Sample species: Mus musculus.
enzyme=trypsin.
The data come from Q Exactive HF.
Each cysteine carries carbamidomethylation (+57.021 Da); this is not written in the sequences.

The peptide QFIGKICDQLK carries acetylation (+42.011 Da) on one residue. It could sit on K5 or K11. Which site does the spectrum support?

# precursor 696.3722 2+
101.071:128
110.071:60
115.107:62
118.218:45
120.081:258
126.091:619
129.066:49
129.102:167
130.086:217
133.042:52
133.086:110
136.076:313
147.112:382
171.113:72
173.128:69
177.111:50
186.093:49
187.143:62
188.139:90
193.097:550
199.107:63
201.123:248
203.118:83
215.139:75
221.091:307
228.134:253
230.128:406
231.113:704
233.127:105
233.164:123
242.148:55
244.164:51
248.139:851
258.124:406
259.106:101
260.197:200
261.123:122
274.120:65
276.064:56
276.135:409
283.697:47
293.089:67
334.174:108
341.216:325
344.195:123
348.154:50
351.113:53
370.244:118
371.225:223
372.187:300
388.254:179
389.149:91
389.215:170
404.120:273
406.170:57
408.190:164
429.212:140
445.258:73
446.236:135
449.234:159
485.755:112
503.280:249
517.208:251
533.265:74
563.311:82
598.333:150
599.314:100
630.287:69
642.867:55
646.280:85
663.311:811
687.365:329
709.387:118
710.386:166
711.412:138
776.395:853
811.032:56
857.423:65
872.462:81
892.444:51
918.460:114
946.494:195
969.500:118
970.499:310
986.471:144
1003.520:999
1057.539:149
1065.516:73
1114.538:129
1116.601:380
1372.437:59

For y1 at 147.112, y5 at 663.311 and y6 at 776.395, K5 gives a match and placement on K11 gives none. It is on K5, making the peptide QFIGK(+42.01)ICDQLK.

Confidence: 0.99
Matched peaks: 147.112 = y1, 260.197 = y2, 388.254 = y3, 503.280 = y4, 663.311 = y5, 776.395 = y6, 946.494 = y7, 1003.520 = y8, 1116.601 = y9, 276.135 = b2, 389.215 = b3, 446.236 = b4, 129.102 = y1-H2O, 130.086 = y1-NH3, 370.244 = y3-H2O, 371.225 = y3-NH3, 646.280 = y5-NH3, 258.124 = b2-H2O, 259.106 = b2-NH3, 372.187 = b3-NH3, 429.212 = b4-NH3, 598.333 = b5-H2O, 599.314 = b5-NH3, 711.412 = b6-H2O, 986.471 = b8-H2O, 1114.538 = b9-H2O, 101.071 = a1, 248.139 = a2, 687.365 = parent-H2O 2+, 171.113 = int(IG), 228.134 = int(GK(+42.01)), 242.148 = int(QL), 274.120 = int(IC), 276.064 = int(CD), 341.216 = int(IGK(+42.01)), 389.149 = int(ICD), 404.120 = int(CDQ), 517.208 = int(ICDQ), 120.081 = imm F, 126.091 = imm K(ac)-NH3, 133.042 = imm C(cam)